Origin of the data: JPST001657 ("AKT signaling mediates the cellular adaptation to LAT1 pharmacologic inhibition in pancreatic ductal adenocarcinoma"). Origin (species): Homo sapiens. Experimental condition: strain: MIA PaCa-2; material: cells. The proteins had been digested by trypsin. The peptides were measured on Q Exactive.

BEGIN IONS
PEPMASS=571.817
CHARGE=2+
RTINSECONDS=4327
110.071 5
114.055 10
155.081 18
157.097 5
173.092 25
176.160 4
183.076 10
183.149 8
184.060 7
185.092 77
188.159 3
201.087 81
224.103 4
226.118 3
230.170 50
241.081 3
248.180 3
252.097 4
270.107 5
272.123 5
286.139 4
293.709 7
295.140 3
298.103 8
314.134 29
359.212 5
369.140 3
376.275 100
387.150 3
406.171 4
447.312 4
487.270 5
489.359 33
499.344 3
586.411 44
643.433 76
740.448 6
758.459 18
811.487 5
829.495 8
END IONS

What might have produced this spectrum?
1. [Acetyl]-AAEADGPLK[TMT6plex] (prob. 99%)

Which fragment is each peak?
114.055 → b1
155.081 → internal-GP
157.097 → a2
173.092 → internal-AE-CO
183.076 → internal-AE-H2O
185.092 → b2
201.087 → internal-AE
230.170 → cleaved tag
270.107 → internal-DGP
272.123 → internal-AEA
286.139 → a3
314.134 → b3
376.275 → y1
387.150 → internal-AEAD
489.359 → y2
586.411 → y3
643.433 → y4
740.448 → y5-H2O
758.459 → y5
811.487 → y6-H2O
829.495 → y6